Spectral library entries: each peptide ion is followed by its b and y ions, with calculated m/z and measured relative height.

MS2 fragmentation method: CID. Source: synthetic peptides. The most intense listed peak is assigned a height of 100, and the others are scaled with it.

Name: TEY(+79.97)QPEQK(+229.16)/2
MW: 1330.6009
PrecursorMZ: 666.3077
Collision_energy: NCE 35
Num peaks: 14
231.0975 6 b2
365.7185 10 y4^2+
376.2757 24 y1
429.7478 3 y5^2+
474.1272 22 b3
504.3343 15 y2
551.2626 3 y6^2+
602.1858 66 b4
633.3769 5 y3
730.4297 100 y4
828.2811 3 b6
858.4882 9 y5
956.3397 4 b7
1101.5179 2 y6

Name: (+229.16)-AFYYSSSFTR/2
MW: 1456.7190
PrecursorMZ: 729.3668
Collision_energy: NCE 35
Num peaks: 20
276.1666 4 y2
301.2073 44 b1
423.2350 5 y3
424.2009 1 y7^2+
448.2757 46 b2
505.7325 3 y8^2+
510.2671 8 y4
579.2667 5 y9^2+
597.2991 13 y5
611.3391 74 b3
684.3311 43 y6
774.4024 54 b4
847.3945 64 y7
861.4344 32 b5
948.4664 21 b6
1010.4578 76 y8
1035.4985 44 b7
1157.5262 100 y9
1182.5669 18 b8
1283.6146 34 b9

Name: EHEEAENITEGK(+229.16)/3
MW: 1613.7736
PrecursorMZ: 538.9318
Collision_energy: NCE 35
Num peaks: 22
267.1088 1 b2
281.6735 5 y3^2+
332.1974 31 y4^2+
376.2757 17 y1
388.7394 2 y5^2+
396.1514 1 b3
420.1619 3 b7^2+
433.2972 90 y2
445.7609 3 y6^2+
476.7040 40 b8^2+
510.2822 5 y7^2+
525.1940 4 b4
527.2278 100 b9^2+
562.3398 37 y3
591.7491 66 b10^2+
596.2311 1 b5
620.2598 16 b11^2+
663.3875 28 y4
725.2737 5 b6
839.3166 8 b7
952.4007 15 b8
1053.4484 4 b9